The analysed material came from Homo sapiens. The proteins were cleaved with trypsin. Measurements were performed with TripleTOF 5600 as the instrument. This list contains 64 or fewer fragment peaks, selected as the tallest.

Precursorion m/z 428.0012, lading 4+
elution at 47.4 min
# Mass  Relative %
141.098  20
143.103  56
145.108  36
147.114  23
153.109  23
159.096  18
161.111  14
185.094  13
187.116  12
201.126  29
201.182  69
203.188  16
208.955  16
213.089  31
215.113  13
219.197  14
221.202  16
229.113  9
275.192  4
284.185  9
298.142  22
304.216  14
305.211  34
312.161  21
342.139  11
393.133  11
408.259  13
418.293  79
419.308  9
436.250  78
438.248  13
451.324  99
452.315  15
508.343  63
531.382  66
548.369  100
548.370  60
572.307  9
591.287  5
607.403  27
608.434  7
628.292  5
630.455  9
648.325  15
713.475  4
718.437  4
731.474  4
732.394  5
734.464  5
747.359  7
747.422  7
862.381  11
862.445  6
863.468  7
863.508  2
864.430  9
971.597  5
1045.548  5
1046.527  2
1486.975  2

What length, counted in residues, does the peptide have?
The peptide has 10 residues.

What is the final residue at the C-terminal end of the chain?
Lysine, K.

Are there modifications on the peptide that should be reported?
Yes - an iTRAQ 8-plex tag on the N-terminus and an iTRAQ 8-plex tag on K10.

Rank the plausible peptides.
[iTRAQ8plex]-MPDVDISVPK[iTRAQ8plex]
Conf.: 0.98

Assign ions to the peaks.
whole tag at 305.211, a1 at 408.259, b1 at 436.250, y1 at 451.324, y2 at 548.370, b3 at 648.325, y4 at 734.464, b5 at 862.445

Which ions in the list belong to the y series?
y1, y2 and y4.

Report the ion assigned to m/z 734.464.
Peak m/z 734.464 -> y4: the last 4 residues (SVPK), charge 1+.

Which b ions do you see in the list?
b1, b3 and b5.

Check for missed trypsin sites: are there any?
None.